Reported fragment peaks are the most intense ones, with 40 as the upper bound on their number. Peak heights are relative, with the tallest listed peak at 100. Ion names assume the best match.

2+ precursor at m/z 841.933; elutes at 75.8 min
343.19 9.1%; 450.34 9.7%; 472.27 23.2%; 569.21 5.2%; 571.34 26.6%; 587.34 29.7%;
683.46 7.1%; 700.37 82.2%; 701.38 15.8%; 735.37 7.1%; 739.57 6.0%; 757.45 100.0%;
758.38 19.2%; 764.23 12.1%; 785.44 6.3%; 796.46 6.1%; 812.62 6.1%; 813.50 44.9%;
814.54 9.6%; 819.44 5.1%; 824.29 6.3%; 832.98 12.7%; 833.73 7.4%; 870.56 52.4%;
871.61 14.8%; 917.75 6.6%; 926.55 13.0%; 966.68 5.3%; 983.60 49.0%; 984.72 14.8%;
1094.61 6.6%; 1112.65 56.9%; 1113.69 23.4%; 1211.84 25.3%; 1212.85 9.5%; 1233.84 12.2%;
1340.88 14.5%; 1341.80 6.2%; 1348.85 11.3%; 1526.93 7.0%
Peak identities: y_4+ = 450.34 | y_5+ = 587.34 | y_7+ = 757.45 | y_8+ = 870.56 | y_9+ = 983.60 | y_10+ = 1112.65 | y_11+ = 1211.84 | y_12+ = 1340.88 | y_13++ = 735.37 | y_14+ = 1526.93 | y_14++ = 764.23 | b_3+ = 343.19 | b_4+ = 472.27 | b_5+ = 571.34 | b_7+ = 813.50 | b_8+ = 926.55 | b_11+ = 1233.84 | b_12+ = 1348.85 | y_5-H2O+ = 569.21 | y_6-NH3+ = 683.46 | y_7-H2O+ = 739.57 | y_9-NH3+ = 966.68 | y_10-H2O+ = 1094.61 | b_7-NH3+ = 796.46 | a_7+ = 785.44 | b_6+ or y_6+ = 700.37 | precursor-H2O++ = 832.98 | precursor-NH3++ = 833.73 | y_7+ 13C = 758.38 | b_7+ 13C = 814.54 | y_8+ 13C = 871.61 | y_9+ 13C = 984.72 | y_10+ 13C = 1113.69 | y_11+ 13C = 1212.85 | y_12+ 13C = 1341.80
Call: (cam)-VGEEVEIIGLHDTSK
Conf.: very likely, 90%
Mods: carbamidomethylation on the N-terminus
Elemental formula: C72H119N19O27
Explained intensity: 95%
Cleavages seen: 11 of 14
Source protein: Elongation factor Tu (tuf, A6QEK0)
Location: 239-253
Neutral mass: 1681.851 Da
Stretches of unproven order: G9-L10, T13-K15

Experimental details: Sample: Staphylococcus aureus subsp. aureus str. Newman. Recorded for this sample: strain: Newman; material: cells; medium: chemically defined medium without methionine; treatment: methionine addition after methionine deprivation; dose: 10 mM methionine; time: 240 min after methionine addition; method: Orbitrap Elite, label-free. Digested with trypsin. Fragmentation was done with CID. Low-resolution MS/MS; allow 0.5 m/z on fragment masses.